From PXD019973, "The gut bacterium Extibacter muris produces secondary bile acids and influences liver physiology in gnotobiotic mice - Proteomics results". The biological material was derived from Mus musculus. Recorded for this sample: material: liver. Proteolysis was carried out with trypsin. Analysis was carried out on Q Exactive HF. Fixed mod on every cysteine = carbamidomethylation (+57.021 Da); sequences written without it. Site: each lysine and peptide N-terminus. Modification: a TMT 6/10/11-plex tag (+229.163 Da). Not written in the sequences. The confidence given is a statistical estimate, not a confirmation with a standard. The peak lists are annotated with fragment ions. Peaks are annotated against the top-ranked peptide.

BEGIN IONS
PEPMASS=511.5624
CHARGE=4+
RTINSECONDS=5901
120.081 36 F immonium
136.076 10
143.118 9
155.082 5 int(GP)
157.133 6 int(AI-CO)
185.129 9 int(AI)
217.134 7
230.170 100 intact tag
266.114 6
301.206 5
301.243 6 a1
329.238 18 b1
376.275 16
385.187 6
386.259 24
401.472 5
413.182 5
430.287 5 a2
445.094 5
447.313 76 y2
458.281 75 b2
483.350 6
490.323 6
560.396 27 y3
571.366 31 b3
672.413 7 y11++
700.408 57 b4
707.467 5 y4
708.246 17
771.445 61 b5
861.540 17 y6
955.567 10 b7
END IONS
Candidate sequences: {"VEIEAIAVQGPFIKA": "99%"}
PTMs: only the fixed ones; Theoretical neutral mass: 2042.2182 Da; Mass error: +1.1 ppm; Cleavages seen: 10 of 14; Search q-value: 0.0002; Taxon: Mus musculus; Observed mass: 2042.220 Da; Order not shown by the fragments: I6-A7, V8-Q9, G10-P11, K14-A15